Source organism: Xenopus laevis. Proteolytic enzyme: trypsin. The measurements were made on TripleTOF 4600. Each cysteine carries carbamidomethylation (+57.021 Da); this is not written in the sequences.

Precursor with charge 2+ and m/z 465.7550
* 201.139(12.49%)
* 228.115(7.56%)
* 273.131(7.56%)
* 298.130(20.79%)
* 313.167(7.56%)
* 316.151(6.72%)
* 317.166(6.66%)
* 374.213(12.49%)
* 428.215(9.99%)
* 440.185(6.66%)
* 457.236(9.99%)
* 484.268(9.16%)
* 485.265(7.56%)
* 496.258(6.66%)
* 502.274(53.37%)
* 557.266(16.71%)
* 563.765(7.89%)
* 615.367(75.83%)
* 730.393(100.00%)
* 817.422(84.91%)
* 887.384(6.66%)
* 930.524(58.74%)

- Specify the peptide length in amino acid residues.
  8 residues long.

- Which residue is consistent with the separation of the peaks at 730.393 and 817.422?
  Between the peaks lies a gap of 87.029, matching serine (S), for which the residue mass is 87.032.

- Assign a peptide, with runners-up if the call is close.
  LSDIQAQR
ID confidence: 99%

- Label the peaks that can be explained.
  {"374.213": "y3", "502.274": "y4", "615.367": "y5", "730.393": "y6", "817.422": "y7", "316.151": "b3", "484.268": "y4-H2O", "457.236": "prec-NH3 2+", "428.215": "internal-DIQA"}

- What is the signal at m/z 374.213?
  mz=374.213; ion=y3; description=the last 3 residues (AQR), charge 1+